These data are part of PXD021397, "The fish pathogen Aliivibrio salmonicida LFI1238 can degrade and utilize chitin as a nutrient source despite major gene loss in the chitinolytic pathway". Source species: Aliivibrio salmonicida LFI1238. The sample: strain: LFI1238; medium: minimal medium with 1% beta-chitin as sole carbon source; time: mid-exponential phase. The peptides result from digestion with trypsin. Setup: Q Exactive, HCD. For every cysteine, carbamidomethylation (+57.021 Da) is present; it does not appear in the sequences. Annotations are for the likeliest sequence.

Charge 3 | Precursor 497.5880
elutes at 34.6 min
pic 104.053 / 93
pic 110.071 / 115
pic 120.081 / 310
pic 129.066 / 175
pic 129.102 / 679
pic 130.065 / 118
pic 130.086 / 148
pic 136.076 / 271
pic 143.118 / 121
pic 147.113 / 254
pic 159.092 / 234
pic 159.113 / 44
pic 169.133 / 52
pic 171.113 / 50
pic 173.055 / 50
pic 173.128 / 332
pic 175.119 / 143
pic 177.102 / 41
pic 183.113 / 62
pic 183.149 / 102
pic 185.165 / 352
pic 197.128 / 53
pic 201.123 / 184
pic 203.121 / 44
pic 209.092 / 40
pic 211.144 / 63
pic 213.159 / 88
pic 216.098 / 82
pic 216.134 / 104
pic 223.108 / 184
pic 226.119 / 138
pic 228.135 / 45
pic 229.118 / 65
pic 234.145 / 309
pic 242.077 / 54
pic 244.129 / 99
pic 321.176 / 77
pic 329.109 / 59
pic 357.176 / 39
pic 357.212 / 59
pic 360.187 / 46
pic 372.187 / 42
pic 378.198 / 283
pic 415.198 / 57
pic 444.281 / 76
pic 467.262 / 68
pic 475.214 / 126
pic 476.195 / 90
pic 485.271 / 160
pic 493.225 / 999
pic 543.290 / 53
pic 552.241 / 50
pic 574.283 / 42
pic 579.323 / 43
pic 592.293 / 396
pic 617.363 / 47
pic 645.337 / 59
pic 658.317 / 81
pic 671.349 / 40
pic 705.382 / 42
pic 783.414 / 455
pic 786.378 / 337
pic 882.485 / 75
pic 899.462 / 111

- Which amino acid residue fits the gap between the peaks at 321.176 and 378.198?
  The interval measures 57.022 and matches glycine (G), residue mass 57.021.

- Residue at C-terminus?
  K (lysine).

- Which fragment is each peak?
  y1 147.113, y2 234.145, y3 321.176, y4 378.198, y5 493.225, y6 592.293, y7 705.382, b2 129.066, b4 372.187, b5 485.271, b6 671.349, b7 786.378, b8 899.462, y1-H2O 129.102, y1-NH3 130.086, y2-H2O 216.134, y4-H2O 360.187, y5-H2O 475.214, y5-NH3 476.195, y6-H2O 574.283, b5-H2O 467.262, a3 216.098, int. N(deam)G 173.055, int. LV-CO 185.165, int. DL-CO 201.123, int. LV 213.159, int. DL 229.118, int. DK 244.129, int. DKL 357.212, int. LWD 415.198, int. DKLW 543.290, imm. W 159.092

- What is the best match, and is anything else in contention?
  GADKLWDLVN(deam)GSSK
Certainty: very strong
Lower-ranked matches: none close

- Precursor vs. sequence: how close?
  Theoretical m/z = 497.5877, thus error = +0.6 ppm.

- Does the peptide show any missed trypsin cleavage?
  The missed-cleavage count is 1, with no cut after K4.